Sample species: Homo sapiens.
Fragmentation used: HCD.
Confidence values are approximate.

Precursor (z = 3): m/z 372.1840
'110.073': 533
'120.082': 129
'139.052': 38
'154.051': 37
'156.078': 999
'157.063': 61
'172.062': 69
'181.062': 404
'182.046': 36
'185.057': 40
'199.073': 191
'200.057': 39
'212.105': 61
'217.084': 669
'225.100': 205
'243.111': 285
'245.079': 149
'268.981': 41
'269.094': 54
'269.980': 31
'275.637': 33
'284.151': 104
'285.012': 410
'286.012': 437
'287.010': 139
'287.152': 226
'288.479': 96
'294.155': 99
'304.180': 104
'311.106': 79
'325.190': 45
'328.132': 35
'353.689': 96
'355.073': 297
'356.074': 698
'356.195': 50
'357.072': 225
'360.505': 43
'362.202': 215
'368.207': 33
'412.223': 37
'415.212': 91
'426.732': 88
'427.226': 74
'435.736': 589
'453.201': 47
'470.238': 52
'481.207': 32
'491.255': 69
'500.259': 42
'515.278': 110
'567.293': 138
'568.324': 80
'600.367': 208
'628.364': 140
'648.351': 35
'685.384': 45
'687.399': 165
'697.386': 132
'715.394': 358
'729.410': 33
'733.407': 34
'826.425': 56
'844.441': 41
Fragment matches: 156.078 y1 +H; 243.111 y2 +S; 356.195 y3 +L; 470.238 y4 +N; 567.293 y5 +P; 284.151 y5^2; 362.202 y6^2 +R; 435.736 y7^2 +F; 500.259 y8^2 +E; 245.079 b2 +DE; 225.100 y2-H2O; 275.637 y5-NH3^2; 353.689 y6-NH3^2; 426.732 y7-H2O^2; 427.226 y7-NH3^2; 491.255 y8-H2O^2; 217.084 a2; 212.105 internal-PN; 304.180 internal-FR; 325.190 internal-PNL; 368.207 internal-RPN; 412.223 internal-PNLS; 515.278 internal-FRPN; 110.073 imm(H); 120.082 imm(F)
Candidate: DEFRPNLSH
Confidence in the match: 0.99
Modified residues: none | Chemical formula: C48H71N15O16 | Precursor mass error: +8.8 ppm | Species: Homo sapiens | Precursor neutral mass: 1113.530 Da